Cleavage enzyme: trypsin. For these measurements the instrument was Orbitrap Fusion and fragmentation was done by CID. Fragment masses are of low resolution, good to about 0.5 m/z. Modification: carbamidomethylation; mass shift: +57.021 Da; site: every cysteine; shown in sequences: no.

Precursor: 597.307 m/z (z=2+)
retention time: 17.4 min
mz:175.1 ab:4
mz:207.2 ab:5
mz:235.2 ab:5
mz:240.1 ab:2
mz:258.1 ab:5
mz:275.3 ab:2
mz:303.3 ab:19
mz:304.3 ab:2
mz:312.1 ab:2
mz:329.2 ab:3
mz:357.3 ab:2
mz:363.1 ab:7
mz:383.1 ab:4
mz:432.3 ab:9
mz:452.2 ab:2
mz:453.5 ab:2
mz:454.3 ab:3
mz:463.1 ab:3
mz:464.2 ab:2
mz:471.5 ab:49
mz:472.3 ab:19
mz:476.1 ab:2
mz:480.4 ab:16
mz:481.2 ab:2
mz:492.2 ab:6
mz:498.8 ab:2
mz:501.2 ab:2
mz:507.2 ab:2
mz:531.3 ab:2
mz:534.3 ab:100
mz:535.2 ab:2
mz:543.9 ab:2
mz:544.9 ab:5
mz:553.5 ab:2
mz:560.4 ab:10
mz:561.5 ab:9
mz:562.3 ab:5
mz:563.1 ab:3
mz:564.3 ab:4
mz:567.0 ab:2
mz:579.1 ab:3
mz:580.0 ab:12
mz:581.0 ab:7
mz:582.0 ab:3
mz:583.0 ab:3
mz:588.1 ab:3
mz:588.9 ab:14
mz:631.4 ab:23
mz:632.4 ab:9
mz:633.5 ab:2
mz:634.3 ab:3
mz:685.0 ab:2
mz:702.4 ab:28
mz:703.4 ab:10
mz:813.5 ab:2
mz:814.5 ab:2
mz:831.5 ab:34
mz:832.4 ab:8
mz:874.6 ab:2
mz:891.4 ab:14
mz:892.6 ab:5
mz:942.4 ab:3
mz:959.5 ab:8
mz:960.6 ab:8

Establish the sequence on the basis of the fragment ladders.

The precursor sits at m/z 597.307 with charge 2+, so the neutral mass is 1192.599 Da.

y series, C-terminal end first, starting from the mass of water plus a proton (19.018):
y1 175.1: +156.1 = R
y2 303.3: +128.2 = K/Q
y3 432.3: +129.0 = E
y4 560.4: +128.1 = K/Q
y5 631.4: +71.0 = A
y6 702.4: +71.0 = A
y7 831.5: +129.1 = E
y8 959.5: +128.0 = K/Q
From the end of the y ladder to the whole peptide (MH+): 234.1 = a gap, perhaps A + Y, or F + S, or H + P, or M(+15.99) + S

b fragments, read from the N-terminus, starting with one proton (1.007):
b2 235.2: +234.2 = a gap, perhaps A + Y, or F + S, or H + P, or M(+15.99) + S
b3 363.1: +127.9 = K/Q
b4 492.2: +129.1 = E
b6 634.3: +142.1 = a gap consistent with A + A
b8 891.4: +257.1 = a gap, perhaps A + W, or C(+57.02) + P, or E + K/Q, or R + T
Last b ion to whole peptide (MH+, less water): 284.2 = a gap, perhaps F + H, or H + M(+15.99), or K/Q + R

What the steps support is {234.2}(K/Q)EAA(K/Q)E(K/Q)R; they leave the rest open.

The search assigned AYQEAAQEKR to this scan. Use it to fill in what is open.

234.2: AY, 234.100 by calculation
Total: 1192.584 Da calculated, 1192.599 Da from the precursor.

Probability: 99%
Peak labels: 471.5 [y8-H2O^2+] | 831.5 [y7] | 702.4 [y6] | 631.4 [y5] | 303.3 [y2] | 480.4 [y8^2+] | 891.4 [b8] | 703.4 [y6 isotope] | 560.4 [y4] | 432.3 [y3] | 632.4 [y5 isotope] | 959.5 [y8] | 832.4 [y7 isotope] | 363.1 [b3] | 492.2 [b4] | 207.2 [a2] | 235.2 [b2] | 892.6 [b8 isotope] | 175.1 [y1] | 634.3 [b6] | 942.4 [y8-NH3] | 813.5 [y7-H2O]